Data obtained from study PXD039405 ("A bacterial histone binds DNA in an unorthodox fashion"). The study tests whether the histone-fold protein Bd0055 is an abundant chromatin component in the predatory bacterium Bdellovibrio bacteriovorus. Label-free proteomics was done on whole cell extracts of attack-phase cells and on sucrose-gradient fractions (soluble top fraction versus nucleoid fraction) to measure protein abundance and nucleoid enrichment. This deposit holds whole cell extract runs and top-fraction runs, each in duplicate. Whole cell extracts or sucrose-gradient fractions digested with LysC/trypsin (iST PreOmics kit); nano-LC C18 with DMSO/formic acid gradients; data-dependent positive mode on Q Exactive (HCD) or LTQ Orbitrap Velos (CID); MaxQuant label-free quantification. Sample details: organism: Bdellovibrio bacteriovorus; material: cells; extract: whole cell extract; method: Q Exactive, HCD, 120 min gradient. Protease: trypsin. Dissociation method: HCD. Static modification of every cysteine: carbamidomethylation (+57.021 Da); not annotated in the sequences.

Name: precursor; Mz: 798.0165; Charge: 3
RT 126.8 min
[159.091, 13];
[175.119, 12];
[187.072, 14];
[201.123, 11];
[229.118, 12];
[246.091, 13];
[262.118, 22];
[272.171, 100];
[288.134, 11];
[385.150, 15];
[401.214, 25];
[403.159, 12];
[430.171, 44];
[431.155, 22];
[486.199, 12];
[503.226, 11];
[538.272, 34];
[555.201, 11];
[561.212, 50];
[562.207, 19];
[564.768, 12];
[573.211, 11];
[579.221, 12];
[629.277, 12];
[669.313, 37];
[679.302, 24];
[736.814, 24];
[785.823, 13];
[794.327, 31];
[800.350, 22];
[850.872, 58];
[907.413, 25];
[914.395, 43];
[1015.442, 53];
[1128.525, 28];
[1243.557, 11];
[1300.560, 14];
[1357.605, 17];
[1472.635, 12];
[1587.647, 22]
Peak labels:
* 175.119 = y1
* 187.072 = b2
* 201.123 = internal LD-CO
* 229.118 = internal LD
* 246.091 = internal NM
* 262.118 = internal FN
* 272.171 = y2
* 401.214 = y3
* 430.171 = b4-H2O
* 431.155 = b4-NH3
* 538.272 = y4
* 561.212 = b5-H2O
* 564.768 = y9++
* 579.221 = b5
* 669.313 = y5
* 679.302 = y12++
* 736.814 = y13++
* 785.823 = y14-NH3++
* 794.327 = y14++
* 800.350 = y6
* 850.872 = y15++
* 907.413 = y16++
* 914.395 = y7
* 1015.442 = y8
* 1128.525 = y9
* 1243.557 = y10
* 1357.605 = y12
* 1472.635 = y13
* 1587.647 = y14
First choice: EGFNMILDDGGDLTNMMHEPR
Est. probability: 0.99
Runners-up: none
Monoisotopic mass: 2391.0294 Da; Error: -0.7 ppm; Bonds covered: 16 of 20; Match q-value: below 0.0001; Protein: Adenosylhomocysteinase (ahcY, Q6MNC0); Position in protein: 150-170; Order taken from the database: E1-G2, F3-M5